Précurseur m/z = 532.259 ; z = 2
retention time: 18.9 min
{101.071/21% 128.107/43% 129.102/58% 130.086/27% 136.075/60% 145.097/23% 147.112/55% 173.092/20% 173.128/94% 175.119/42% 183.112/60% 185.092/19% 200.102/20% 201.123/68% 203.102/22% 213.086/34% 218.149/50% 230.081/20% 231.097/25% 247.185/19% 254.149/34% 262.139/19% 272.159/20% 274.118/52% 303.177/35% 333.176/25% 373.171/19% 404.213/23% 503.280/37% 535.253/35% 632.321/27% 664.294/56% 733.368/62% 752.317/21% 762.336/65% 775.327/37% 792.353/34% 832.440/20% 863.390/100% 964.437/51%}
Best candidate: VTAQEMADAK (near certain)
Modified residues: none
Elemental formula: C43H74N12O17S
Intensity explained: 59%
Marked peaks: 101.071: immonium Q, 129.102: y1-H2O, 130.086: y1-NH3, 145.097: int(TA-CO), 147.112: y1, 173.092: int(TA), 173.128: a2, 183.112: b2-H2O, 200.102: int(AQ), 201.123: b2, 218.149: y2, 254.149: b3-H2O, 272.159: b3, 333.176: y3, 404.213: y4, 535.253: y5, 664.294: y6, 775.327: y7-NH3, 792.353: y7, 863.390: y8, 964.437: y9
Probable co-eluting peptide: ETVTEIQDK/2 at m/z 531.77, with 231.097: b2, 262.139: y2, 503.280: y4, 632.321: y5, 733.368: y6, 832.440: y7

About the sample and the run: In terms of species, the sample is from Actinia fragacea. Experimental condition: material: nematocysts; extract: SDT buffer protein extract, trypsin digest. Digestion of the proteins employed trypsin. Acquisition was done on Q Exactive HF.